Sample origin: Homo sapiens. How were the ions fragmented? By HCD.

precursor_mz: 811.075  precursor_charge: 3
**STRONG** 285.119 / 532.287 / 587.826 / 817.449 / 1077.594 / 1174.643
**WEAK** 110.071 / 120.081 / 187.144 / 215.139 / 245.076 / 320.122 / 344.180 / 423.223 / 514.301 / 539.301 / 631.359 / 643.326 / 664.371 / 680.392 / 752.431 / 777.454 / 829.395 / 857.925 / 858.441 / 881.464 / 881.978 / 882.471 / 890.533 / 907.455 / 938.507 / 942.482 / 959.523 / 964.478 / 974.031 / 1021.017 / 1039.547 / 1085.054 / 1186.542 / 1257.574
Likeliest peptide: TLEEGLEGLEDAPPVELQLLHE, 0.99
Modifications: none | Elemental formula: C107H171N25O39 | Intensity explained: 60% | Backbone bonds with an ion: 11 of 21 | Protein's organism: Homo sapiens | Residues whose order the peaks leave open: T1-L2, E4-L6, E7-G8, E10-D11, P14-V15, L17-L20, H21-E22
Ions assigned: imm. H 110.071 | a2 187.144 | b2 215.139 | int ED 245.076 | y2 285.119 | b3 344.180 | int PPVE 423.223 | y9^2 539.301 | y10^2 587.826 | b6 643.326 | int PVELQL 680.392 | y6 752.431 | b8 829.395 | y7 881.464 | b9 942.482 | y9 1077.594 | y10 1174.643 | b11 1186.542 | b12 1257.574